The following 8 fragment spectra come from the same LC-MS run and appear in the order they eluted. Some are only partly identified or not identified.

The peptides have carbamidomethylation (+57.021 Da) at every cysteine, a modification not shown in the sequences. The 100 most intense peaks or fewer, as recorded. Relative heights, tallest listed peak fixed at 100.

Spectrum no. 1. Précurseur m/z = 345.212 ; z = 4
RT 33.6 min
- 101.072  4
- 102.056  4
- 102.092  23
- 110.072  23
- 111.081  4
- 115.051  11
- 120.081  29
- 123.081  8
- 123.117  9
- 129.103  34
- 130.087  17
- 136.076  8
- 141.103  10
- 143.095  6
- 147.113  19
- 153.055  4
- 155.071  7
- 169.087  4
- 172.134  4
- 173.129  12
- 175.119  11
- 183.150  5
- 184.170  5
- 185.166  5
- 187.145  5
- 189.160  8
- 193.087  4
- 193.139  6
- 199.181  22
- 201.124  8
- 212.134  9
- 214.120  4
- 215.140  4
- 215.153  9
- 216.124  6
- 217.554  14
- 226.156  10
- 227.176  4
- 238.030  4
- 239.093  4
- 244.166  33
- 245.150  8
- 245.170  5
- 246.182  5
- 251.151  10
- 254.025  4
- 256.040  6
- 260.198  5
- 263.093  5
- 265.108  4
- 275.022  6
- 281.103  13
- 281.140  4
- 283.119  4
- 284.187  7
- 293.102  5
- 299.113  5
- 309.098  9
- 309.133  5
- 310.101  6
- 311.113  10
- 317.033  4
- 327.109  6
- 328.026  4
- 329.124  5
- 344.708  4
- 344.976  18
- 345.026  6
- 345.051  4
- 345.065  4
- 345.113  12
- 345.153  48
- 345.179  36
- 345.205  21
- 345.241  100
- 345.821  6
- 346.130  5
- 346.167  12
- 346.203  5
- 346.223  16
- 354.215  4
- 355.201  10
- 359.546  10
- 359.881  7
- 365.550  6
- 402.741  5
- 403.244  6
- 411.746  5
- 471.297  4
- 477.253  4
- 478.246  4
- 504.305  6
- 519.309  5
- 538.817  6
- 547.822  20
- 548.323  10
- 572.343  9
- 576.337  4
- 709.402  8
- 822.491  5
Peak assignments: 147.113 [y1] | 244.166 [y2] | 471.297 [y4] | 572.343 [y5] | 709.402 [y6] | 355.201 [y6^2] | 822.491 [y7] | 411.746 [y7^2] | 576.337 [y9^2] | 227.176 [b2] | 129.103 [y1-H2O] | 130.087 [y1-NH3] | 226.156 [y2-H2O] | 354.215 [y3-H2O] | 402.741 [y7-H2O^2] | 199.181 [a2] | 101.072 [immonium Q] | 110.072 [immonium H] | 245.170 [y2+i]
Interpretation: ILSK(gg)LHTVQPK
Estimated confidence: confident
Other contenders: n/a

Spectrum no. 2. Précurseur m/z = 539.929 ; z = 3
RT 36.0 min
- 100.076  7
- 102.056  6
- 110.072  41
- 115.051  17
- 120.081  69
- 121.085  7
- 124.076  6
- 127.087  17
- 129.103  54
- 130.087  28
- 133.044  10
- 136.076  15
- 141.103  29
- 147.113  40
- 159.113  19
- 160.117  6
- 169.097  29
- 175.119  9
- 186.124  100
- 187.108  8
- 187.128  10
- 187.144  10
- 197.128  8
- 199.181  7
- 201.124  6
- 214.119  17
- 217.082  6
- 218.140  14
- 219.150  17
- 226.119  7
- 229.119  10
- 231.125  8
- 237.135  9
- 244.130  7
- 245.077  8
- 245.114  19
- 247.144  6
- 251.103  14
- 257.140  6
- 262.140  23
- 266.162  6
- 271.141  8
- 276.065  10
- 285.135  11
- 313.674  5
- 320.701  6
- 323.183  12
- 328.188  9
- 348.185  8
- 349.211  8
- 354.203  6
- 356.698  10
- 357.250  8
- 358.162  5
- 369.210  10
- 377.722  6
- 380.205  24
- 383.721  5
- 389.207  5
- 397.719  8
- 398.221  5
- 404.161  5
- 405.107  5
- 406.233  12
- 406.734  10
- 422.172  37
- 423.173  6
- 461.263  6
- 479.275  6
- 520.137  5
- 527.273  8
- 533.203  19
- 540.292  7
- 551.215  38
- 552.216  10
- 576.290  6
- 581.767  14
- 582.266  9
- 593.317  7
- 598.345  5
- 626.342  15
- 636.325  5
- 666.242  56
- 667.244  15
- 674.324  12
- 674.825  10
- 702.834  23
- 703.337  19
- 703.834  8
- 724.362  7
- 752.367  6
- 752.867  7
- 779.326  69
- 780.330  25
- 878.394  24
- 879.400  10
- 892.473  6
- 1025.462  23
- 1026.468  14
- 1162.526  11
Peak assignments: 147.113 [y1] | 262.140 [y2] | 422.172 [y3] | 551.215 [y4] | 666.242 [y5] | 779.326 [y6] | 878.394 [y7] | 1025.462 [y8] | 1162.526 [y9] | 581.767 [y9^2] | 702.834 [y10^2] | 752.367 [y11^2] | 214.119 [b2] | 593.317 [b4] | 129.103 [y1-H2O] | 130.087 [y1-NH3] | 244.130 [y2-H2O] | 245.114 [y2-NH3] | 404.161 [y3-H2O] | 533.203 [y4-H2O] | 576.290 [b4-NH3] | 186.124 [a2] | 201.124 [LD-CO internal] | 217.082 [DE-CO internal] | 219.150 [FV-CO internal] | 229.119 [LD internal] | 245.077 [DE internal] | 247.144 [FV internal] | 257.140 [HF-CO internal] | 276.065 [CD internal] | 285.135 [HF internal] | 328.188 [VLD internal] | 358.162 [LDE internal] | 380.205 [K(gg)H internal] | 405.107 [DEC internal] | 479.275 [VK(gg)H internal] | 520.137 [DECD internal] | 527.273 [K(gg)HF internal] | 626.342 [VK(gg)HF internal] | 102.056 [immonium E] | 110.072 [immonium H] | 120.081 [immonium F] | 133.044 [immonium C(cam)] | 121.085 [immonium F+i] | 187.128 [a2+i] | 423.173 [y3+i] | 552.216 [y4+i] | 582.266 [y9^2+i] | 667.244 [y5+i] | 703.337 [y10^2+i] | 703.834 [y10^2+2i] | 752.867 [y11^2+i] | 780.330 [y6+i] | 879.400 [y7+i] | 1026.468 [y8+i]
Interpretation: NVK(gg)HFVLDECDK
Estimated confidence: confident
Other contenders: n/a

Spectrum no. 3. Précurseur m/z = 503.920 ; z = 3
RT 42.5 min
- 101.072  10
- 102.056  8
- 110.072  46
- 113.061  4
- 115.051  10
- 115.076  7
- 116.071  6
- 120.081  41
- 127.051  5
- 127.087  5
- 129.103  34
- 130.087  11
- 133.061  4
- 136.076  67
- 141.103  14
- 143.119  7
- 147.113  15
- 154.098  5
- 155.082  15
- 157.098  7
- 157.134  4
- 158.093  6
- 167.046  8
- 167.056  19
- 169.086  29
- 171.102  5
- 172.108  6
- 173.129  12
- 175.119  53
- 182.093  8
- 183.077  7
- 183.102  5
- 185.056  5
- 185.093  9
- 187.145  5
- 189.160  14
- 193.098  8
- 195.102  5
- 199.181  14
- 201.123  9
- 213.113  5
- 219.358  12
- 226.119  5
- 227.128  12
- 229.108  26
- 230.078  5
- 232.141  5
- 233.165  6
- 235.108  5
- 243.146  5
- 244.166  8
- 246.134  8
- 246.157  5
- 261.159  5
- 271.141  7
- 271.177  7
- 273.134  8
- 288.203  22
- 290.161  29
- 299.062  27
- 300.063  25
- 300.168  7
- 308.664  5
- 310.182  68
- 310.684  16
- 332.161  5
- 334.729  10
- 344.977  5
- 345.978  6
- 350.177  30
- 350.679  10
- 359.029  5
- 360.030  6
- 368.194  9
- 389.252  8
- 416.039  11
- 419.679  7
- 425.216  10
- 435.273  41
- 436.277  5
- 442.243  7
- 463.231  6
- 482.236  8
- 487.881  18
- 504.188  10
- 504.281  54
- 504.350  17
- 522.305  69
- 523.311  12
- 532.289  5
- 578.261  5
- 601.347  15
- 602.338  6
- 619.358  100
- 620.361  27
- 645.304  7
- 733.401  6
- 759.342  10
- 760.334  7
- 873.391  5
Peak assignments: 175.119 [y1] | 288.203 [y2] | 435.273 [y3] | 522.305 [y4] | 619.358 [y5] | 310.182 [y5^2] | 733.401 [y6] | 442.243 [b3] | 158.093 [y1-NH3] | 271.177 [y2-NH3] | 601.347 [y5-H2O] | 182.093 [b2-H2O] | 183.077 [b2-NH3] | 425.216 [b3-NH3] | 213.113 [b3-NH3^2] | 482.236 [b4-NH3] | 645.304 [b5-NH3] | 759.342 [b6-H2O] | 760.334 [b6-NH3] | 873.391 [b7-H2O] | 101.072 [a1] | 172.108 [a2] | 157.098 [PS-CO internal] | 185.093 [PS internal] | 230.078 [DN internal] | 233.165 [FL-CO internal] | 235.108 [SF internal] | 261.159 [FL internal] | 300.168 [K(gg)G internal] | 332.161 [PSF internal] | 463.231 [K(gg)GY internal] | 578.261 [K(gg)GYD internal] | 120.081 [immonium F] | 136.076 [immonium Y] | 310.684 [y5^2+i] | 436.277 [y3+i] | 523.311 [y4+i] | 620.361 [y5+i]
Interpretation: QAK(gg)GYDNPSFLR
Estimated confidence: confident
Other contenders: n/a

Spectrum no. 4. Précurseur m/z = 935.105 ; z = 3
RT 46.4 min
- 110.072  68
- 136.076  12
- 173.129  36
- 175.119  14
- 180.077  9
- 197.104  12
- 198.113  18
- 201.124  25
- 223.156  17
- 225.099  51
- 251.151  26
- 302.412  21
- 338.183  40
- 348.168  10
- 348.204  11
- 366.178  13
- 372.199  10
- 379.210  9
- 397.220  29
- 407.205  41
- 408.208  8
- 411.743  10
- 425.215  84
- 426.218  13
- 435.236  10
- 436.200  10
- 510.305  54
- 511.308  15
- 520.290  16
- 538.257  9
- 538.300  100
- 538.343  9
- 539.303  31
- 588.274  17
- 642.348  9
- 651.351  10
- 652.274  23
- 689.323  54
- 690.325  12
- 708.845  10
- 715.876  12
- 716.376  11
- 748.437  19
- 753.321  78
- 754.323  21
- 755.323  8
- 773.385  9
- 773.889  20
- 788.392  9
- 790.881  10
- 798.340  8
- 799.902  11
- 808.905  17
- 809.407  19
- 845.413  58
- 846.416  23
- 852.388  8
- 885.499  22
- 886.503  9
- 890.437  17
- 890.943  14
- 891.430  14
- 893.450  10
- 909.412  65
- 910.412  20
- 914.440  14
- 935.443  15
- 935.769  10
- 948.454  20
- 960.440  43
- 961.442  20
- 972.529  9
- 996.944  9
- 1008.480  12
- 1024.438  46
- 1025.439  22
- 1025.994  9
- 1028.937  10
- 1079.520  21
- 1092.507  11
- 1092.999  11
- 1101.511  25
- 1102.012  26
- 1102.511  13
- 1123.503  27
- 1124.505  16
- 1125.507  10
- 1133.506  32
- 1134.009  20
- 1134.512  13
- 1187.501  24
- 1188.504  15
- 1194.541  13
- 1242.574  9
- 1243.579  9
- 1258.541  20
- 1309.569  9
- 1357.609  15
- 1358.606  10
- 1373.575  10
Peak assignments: 175.119 [y1] | 436.200 [y3] | 652.274 [y5] | 753.321 [y6] | 852.388 [y7] | 909.412 [y8] | 1024.438 [y9] | 1187.501 [y10] | 1258.541 [y11] | 1373.575 [y12] | 1133.506 [y19^2] | 201.124 [b2] | 425.215 [b4] | 538.300 [b5] | 748.437 [b7] | 885.499 [b8] | 972.529 [b9] | 651.351 [b11^2] | 715.876 [b12^2] | 773.385 [b13^2] | 808.905 [b14^2] | 890.437 [b15^2] | 1025.994 [b18^2] | 372.199 [y3-CH4SO] | 588.274 [y5-CH4SO] | 689.323 [y6-CH4SO] | 788.392 [y7-CH4SO] | 845.413 [y8-CH4SO] | 960.440 [y9-CH4SO] | 1123.503 [y10-CH4SO] | 1194.541 [y11-CH4SO] | 1309.569 [y12-CH4SO] | 1101.511 [y19-CH4SO^2] | 407.205 [b4-H2O] | 520.290 [b5-H2O] | 642.348 [b11-H2O^2] | 799.902 [b14-H2O^2] | 173.129 [a2] | 397.220 [a4] | 510.305 [a5] | 197.104 [SH-CO internal] | 223.156 [HL-CO internal] | 225.099 [SH internal] | 251.151 [HL internal] | 338.183 [LSH internal] | 348.204 [HLP internal] | 435.236 [SHLP internal] | 110.072 [immonium H] | 136.076 [immonium Y] | 408.208 [b4-H2O+i] | 426.218 [b4+i] | 511.308 [a5+i] | 539.303 [b5+i] | 690.325 [y6-CH4SO+i] | 716.376 [b12^2+i] | 754.323 [y6+i] | 755.323 [y6+2i] | 809.407 [b14^2+i] | 846.416 [y8-CH4SO+i] | 886.503 [b8+i] | 890.943 [b15^2+i] | 910.412 [y8+i] | 961.442 [y9-CH4SO+i] | 1025.439 [y9+i] | 1102.012 [y19-CH4SO^2+i] | 1102.511 [y19-CH4SO^2+2i] | 1124.505 [y10-CH4SO+i] | 1125.507 [y10-CH4SO+2i] | 1134.009 [y19^2+i] | 1134.512 [y19^2+2i] | 1188.504 [y10+i]
Interpretation: SLSHLPLHSSK(gg)EDAYDGVTSENM(ox)R
Estimated confidence: confident
Other contenders: n/a

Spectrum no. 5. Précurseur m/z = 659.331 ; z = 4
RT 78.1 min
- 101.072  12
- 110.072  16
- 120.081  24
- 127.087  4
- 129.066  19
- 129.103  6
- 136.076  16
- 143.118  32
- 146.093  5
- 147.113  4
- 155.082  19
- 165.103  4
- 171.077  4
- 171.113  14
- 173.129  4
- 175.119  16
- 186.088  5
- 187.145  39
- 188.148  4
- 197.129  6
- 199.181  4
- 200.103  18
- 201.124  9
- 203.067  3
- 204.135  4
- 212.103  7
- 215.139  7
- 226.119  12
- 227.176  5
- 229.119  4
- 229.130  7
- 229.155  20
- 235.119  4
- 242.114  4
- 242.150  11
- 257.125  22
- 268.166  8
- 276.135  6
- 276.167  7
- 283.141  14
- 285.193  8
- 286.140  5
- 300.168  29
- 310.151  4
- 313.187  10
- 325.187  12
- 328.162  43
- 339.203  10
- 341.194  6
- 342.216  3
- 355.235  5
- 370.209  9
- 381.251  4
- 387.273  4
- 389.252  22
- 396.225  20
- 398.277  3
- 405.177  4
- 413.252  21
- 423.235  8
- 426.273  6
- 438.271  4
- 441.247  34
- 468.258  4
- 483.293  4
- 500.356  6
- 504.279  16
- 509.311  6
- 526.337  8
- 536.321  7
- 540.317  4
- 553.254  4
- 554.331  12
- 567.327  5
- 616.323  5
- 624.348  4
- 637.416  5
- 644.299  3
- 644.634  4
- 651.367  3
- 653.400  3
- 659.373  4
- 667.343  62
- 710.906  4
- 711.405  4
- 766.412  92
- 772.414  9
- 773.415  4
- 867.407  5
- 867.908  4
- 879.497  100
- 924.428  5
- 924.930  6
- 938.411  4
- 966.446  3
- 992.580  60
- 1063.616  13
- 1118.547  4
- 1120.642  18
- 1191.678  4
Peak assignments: 147.113 [y1] | 204.135 [y2] | 341.194 [y3] | 616.323 [y5] | 772.414 [y7] | 1118.547 [y10] | 129.103 [y1-H2O] | 101.072 [immonium Q] | 110.072 [immonium H] | 120.081 [immonium F] | 136.076 [immonium Y] | 773.415 [y7+i]
Interpretation: (ac)-SK(gg)GPAVGIDLGTTYSCVGVFQHGK
Estimated confidence: fairly confident
Other contenders: n/a

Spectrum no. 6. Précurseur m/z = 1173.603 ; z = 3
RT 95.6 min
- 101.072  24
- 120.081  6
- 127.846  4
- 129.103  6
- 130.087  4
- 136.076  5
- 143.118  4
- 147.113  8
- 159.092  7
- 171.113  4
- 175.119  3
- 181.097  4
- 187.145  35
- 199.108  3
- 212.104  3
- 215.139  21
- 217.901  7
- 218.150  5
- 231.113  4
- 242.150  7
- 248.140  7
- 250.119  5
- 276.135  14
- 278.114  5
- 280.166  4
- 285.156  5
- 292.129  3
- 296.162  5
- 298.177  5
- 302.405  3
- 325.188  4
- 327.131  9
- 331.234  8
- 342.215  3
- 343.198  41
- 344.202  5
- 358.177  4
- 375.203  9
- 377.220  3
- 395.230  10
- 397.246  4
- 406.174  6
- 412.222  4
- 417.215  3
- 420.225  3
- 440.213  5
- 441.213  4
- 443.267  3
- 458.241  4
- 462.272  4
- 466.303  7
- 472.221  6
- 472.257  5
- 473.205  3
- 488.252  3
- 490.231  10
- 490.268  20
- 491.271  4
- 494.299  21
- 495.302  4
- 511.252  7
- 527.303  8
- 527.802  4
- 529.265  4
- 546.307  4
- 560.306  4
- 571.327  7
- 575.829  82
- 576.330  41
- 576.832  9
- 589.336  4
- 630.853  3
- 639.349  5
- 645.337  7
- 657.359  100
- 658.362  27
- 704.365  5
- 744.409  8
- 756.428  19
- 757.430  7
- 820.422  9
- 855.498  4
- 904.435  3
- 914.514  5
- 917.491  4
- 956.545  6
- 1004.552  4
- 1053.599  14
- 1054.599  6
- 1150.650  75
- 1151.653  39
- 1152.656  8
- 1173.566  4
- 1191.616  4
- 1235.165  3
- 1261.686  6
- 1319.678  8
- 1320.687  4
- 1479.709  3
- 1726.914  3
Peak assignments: 147.113 [y1] | 218.150 [y2] | 331.234 [y3] | 560.306 [y6] | 657.359 [y7] | 756.428 [y8] | 855.498 [y9] | 956.545 [y10] | 1053.599 [y11] | 527.303 [y11^2] | 1150.650 [y12] | 575.829 [y12^2] | 1235.165 [y23^2] | 215.139 [b2] | 343.198 [b3] | 490.268 [b4] | 589.336 [b5] | 704.365 [b6] | 129.103 [y1-H2O] | 130.087 [y1-NH3] | 639.349 [y7-H2O] | 1261.686 [y13-NH3] | 630.853 [y13-H2O^2] | 325.188 [b3-H2O] | 472.257 [b4-H2O] | 571.327 [b5-H2O] | 187.145 [a2] | 462.272 [a4] | 143.118 [GI-CO internal] | 171.113 [GI internal] | 181.097 [PT-H2O internal] | 199.108 [PT internal] | 212.104 [PGG internal] | 242.150 [IQ internal] | 248.140 [QF-CO internal] | 250.119 [NY-CO internal] | 276.135 [QF internal] | 278.114 [NY internal] | 280.166 [PTV-H2O internal] | 285.156 [GIN internal] | 292.129 [YQ internal] | 296.162 [PPT internal] | 298.177 [PTV internal] | 327.131 [PGGD internal] | 342.215 [K(gg)V internal] | 375.203 [QFV internal] | 395.230 [PPTV internal] | 397.246 [PTVV internal] | 406.174 [NYQ internal] | 440.213 [PGGDL internal] | 490.231 [QFVD internal] | 494.299 [PPTVV internal] | 511.252 [PGGDLA internal] | 546.307 [GFK(gg)V internal] | 645.337 [PTGFK(gg) internal] | 744.409 [PTGFK(gg)V internal] | 101.072 [immonium Q] | 120.081 [immonium F] | 136.076 [immonium Y] | 159.092 [immonium W] | 344.202 [b3+i] | 491.271 [b4+i] | 495.302 [PPTVV internal+i] | 527.802 [y11^2+i] | 576.330 [y12^2+i] | 576.832 [y12^2+2i] | 658.362 [y7+i] | 757.430 [y8+i] | 1054.599 [y11+i] | 1151.653 [y12+i] | 1152.656 [y12+2i]
Interpretation: TIQFVDWCPTGFK(gg)VGINYQPPTVVPGGDLAK
Estimated confidence: confident
Other contenders: n/a

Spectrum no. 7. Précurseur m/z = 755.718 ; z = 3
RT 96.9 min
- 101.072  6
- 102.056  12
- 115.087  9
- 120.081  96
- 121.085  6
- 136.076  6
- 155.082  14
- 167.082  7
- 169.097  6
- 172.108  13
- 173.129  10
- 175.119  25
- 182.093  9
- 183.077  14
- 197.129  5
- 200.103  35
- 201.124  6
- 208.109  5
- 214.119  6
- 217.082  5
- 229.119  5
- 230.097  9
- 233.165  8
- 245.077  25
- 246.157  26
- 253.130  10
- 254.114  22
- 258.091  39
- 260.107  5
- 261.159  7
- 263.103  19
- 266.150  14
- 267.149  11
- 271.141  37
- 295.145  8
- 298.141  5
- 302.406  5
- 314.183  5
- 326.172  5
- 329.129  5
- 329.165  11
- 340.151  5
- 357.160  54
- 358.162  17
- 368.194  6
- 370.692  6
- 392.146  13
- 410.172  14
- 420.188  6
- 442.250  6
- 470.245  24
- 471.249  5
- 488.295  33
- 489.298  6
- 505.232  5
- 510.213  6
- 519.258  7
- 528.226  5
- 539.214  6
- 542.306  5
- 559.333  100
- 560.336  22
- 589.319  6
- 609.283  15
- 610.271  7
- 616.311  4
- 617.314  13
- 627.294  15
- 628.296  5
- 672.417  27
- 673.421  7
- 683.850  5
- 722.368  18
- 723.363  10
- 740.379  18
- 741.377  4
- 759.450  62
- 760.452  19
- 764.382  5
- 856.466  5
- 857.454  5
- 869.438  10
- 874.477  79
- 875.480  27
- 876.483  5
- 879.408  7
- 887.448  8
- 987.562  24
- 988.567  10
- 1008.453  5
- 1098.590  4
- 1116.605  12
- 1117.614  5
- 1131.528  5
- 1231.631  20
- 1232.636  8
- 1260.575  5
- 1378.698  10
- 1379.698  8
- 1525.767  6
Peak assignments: 175.119 [y1] | 246.157 [y2] | 488.295 [y3] | 559.333 [y4] | 672.417 [y5] | 759.450 [y6] | 874.477 [y7] | 987.562 [y8] | 1116.605 [y9] | 1231.631 [y10] | 1378.698 [y11] | 1525.767 [y12] | 200.103 [b2] | 271.141 [b3] | 368.194 [b4] | 528.226 [b5] | 627.294 [b6] | 740.379 [b7] | 887.448 [b8] | 542.306 [y4-NH3] | 856.466 [y7-H2O] | 857.454 [y7-NH3] | 1098.590 [y9-H2O] | 182.093 [b2-H2O] | 183.077 [b2-NH3] | 253.130 [b3-H2O] | 254.114 [b3-NH3] | 510.213 [b5-H2O] | 609.283 [b6-H2O] | 610.271 [b6-NH3] | 722.368 [b7-H2O] | 869.438 [b8-H2O] | 1131.528 [b10-H2O] | 1260.575 [b11-H2O] | 101.072 [a1] | 172.108 [a2] | 169.097 [AP internal] | 173.129 [SI-CO internal] | 201.124 [SI internal] | 217.082 [DE-CO internal] | 229.119 [LD internal] | 230.097 [PC-CO internal] | 233.165 [LF-CO internal] | 245.077 [DE internal] | 258.091 [PC internal] | 260.107 [CV internal] | 261.159 [LF internal] | 263.103 [FD internal] | 267.149 [FF-CO internal] | 295.145 [FF internal] | 314.183 [AK(gg) internal] | 329.129 [APC internal] | 340.151 [DEL-H2O internal] | 357.160 [PCV internal] | 358.162 [DEL internal] | 392.146 [FDE internal] | 410.172 [FFD internal] | 470.245 [PCVL internal] | 505.232 [FDEL internal] | 539.214 [FFDE internal] | 617.314 [PCVLF internal] | 764.382 [PCVLFF internal] | 102.056 [immonium E] | 120.081 [immonium F] | 121.085 [immonium F+i] | 471.249 [PCVL internal+i] | 489.298 [y3+i] | 560.336 [y4+i] | 628.296 [b6+i] | 673.421 [y5+i] | 741.377 [b7+i] | 760.452 [y6+i] | 875.480 [y7+i] | 876.483 [y7+2i] | 988.567 [y8+i] | 1117.614 [y9+i] | 1232.636 [y10+i] | 1379.698 [y11+i]
Interpretation: QAAPCVLFFDELDSIAK(gg)AR
Estimated confidence: confident
Other contenders: n/a

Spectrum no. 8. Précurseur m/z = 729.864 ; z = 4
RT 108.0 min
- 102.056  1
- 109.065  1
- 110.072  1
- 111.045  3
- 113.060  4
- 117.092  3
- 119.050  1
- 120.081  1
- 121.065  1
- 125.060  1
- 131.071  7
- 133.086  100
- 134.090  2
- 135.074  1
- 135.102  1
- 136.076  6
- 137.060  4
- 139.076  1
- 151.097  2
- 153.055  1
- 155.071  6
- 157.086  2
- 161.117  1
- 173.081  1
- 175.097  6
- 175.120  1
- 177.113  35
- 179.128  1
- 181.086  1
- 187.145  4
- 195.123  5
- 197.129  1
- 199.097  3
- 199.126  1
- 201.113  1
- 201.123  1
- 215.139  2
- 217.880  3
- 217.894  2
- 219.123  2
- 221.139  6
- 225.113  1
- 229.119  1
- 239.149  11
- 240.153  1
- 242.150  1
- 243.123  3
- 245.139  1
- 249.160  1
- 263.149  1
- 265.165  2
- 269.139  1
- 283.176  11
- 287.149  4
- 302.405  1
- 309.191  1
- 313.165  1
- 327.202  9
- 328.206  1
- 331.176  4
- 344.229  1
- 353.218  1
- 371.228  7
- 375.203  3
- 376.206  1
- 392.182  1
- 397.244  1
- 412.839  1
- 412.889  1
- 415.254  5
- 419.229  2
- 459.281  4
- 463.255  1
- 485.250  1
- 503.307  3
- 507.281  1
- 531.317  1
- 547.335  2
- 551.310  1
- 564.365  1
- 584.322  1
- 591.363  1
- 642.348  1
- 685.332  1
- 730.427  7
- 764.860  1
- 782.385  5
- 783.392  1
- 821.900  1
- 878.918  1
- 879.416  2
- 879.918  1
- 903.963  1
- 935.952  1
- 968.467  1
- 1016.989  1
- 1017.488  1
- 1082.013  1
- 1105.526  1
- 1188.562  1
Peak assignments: 175.120 [y1] | 685.332 [y5] | 782.385 [y6] | 968.467 [y7] | 1105.526 [y8] | 764.860 [y11^2] | 878.918 [y13^2] | 1016.989 [y15^2] | 215.139 [b2] | 642.348 [b6] | 1188.562 [y9-CH4SO] | 197.129 [b2-H2O] | 187.145 [a2] | 102.056 [immonium E] | 110.072 [immonium H] | 120.081 [immonium F] | 136.076 [immonium Y] | 783.392 [y6+i] | 1017.488 [y15^2+i]
Interpretation: TLADLQLEYLDLYLM(ox)HWPYAFER
Estimated confidence: tentative
Other contenders: n/a

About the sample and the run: The sample analysed here came from Homo sapiens. The sample: strain: U2OS; material: cells; treatment: MG132 (proteasome inhibitor); dose: 10 µM; time: 4 h; medium: DMEM with 10% fetal bovine serum; extract: diGly (K-ε-GG) antibody enrichment; fraction: pool P2. Digest: trypsin. The measurements used Q Exactive as the mass spectrometer and HCD for fragmentation.